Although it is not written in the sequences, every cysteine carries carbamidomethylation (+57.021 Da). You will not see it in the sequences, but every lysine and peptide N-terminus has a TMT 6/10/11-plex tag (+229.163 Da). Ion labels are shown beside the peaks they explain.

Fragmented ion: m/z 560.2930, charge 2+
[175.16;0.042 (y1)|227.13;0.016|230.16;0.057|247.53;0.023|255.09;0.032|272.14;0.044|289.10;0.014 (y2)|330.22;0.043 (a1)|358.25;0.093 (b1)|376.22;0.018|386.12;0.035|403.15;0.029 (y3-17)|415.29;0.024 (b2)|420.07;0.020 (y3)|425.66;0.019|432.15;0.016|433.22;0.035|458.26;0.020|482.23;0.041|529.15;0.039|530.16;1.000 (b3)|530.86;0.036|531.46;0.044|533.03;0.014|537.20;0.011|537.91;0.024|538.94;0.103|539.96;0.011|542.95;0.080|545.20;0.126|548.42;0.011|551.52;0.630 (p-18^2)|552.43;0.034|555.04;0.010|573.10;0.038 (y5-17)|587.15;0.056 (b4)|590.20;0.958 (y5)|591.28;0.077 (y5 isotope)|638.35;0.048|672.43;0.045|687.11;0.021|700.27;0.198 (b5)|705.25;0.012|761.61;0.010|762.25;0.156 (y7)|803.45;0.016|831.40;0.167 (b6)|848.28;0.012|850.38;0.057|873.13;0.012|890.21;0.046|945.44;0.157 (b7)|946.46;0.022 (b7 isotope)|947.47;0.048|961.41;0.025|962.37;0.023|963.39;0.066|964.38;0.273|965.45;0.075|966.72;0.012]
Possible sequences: {"QGDGLMNR": "99%"}
PTMs: only the fixed ones
Formula: C42[13C]4H79N14[15N]O15S
Precursor error: +0.8 ppm
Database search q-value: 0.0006
Protein: 26S proteasome non-ATPase regulatory subunit 6 (PAPYR_412, A0ABQ8UVM7)
Protein positions: 510-517
Organism: Paratrimastix pyriformis
Precursor neutral mass: 1118.571 Da
Order taken from the database: none

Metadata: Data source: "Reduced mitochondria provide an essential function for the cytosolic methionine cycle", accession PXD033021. Sample species: Paratrimastix pyriformis. The sample: material: cells; tmt channels: differential centrifugation subcellular fractions (LOPIT). Digestion enzyme: trypsin. Instrument and fragmentation method: Orbitrap Fusion, CID. MS2 resolution: low (0.5 m/z tolerance).